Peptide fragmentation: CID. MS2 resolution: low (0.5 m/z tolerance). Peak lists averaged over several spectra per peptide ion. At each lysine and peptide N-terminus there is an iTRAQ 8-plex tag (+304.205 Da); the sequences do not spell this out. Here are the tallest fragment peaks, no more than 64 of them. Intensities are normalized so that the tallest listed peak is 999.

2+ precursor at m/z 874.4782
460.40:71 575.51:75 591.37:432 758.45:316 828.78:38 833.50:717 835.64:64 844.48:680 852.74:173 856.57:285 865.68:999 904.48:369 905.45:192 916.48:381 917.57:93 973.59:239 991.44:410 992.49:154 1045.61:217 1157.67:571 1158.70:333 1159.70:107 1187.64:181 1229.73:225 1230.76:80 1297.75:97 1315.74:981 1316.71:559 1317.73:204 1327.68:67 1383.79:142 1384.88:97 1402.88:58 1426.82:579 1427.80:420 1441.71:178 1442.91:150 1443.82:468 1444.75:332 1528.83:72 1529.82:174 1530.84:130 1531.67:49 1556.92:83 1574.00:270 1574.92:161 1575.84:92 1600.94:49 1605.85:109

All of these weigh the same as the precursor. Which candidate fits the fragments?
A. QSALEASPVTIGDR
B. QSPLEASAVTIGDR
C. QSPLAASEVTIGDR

Select A (QSALEASPVTIGDR). Matches (b and y ions) = 10 for A, 4 for B and 4 for C.

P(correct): 99%
Peak assignments:
y4+: 460.40
y8+: 844.48
y11+: 1157.67
y13+: 1315.74
b3+: 591.37
b5+: 833.50
b6+: 904.48
b7+: 991.44
b9+: 1187.64
b13+: 1574.00
y13-H2O+: 1297.75
b7-H2O+: 973.59
b11-H2O+: 1383.79
b12-NH3+: 1441.71
b13-NH3+: 1556.92
parent-H2O++: 865.68
b6+ 13C: 905.45
b7+ 13C: 992.49
y11+ 13C: 1158.70
y13+ 13C: 1316.71
b11-H2O+ 13C: 1384.88
b13+ 13C: 1574.92